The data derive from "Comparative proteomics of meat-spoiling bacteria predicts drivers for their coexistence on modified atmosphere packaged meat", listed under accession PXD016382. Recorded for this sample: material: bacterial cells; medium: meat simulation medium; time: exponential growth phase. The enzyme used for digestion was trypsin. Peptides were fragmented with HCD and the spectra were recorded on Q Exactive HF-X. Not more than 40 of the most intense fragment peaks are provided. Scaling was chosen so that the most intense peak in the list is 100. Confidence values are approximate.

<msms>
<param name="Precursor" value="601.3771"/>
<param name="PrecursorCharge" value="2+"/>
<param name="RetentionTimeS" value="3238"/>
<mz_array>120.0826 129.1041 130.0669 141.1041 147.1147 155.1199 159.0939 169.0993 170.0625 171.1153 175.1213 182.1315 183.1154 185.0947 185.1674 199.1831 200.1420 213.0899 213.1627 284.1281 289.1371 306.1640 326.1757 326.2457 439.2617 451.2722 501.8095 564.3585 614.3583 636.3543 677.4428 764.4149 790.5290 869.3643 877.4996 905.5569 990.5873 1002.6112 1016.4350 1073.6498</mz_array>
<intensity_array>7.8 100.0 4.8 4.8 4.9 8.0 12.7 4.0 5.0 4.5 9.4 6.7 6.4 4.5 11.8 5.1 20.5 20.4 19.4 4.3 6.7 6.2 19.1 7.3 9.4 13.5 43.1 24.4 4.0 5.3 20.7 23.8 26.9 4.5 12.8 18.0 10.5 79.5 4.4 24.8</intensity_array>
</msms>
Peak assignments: 175.1213: y1 | 451.2722: y3 | 564.3585: y4 | 677.4428: y5 | 790.5290: y6 | 905.5569: y7 | 1002.6112: y8 | 501.8095: y8 2+ | 1073.6498: y9 | 200.1420: b2 | 182.1315: b2-H2O | 183.1154: b2-NH3 | 141.1041: int. AP-CO | 169.0993: int. AP | 185.0947: int. PD-CO | 213.0899: int. PD | 284.1281: int. APD | 326.1757: int. PDL | 439.2617: int. PDLL
Sequence: KAPDLLIYLR
P(correct): 0.99
Modified residues: none; Molecular formula: C57H96N14O14; Error: +13.8 ppm; Matched intensity: 57%; Order not fixed by the main ion series: Y8-L9
Likely co-fragmented peptide: IVILGAGYAGLR (2+, m/z 601.88): 213.1627: b2 | 326.2457: b3 | 636.3543: y6 | 764.4149: y8 | 877.4996: y9 | 990.5873: y10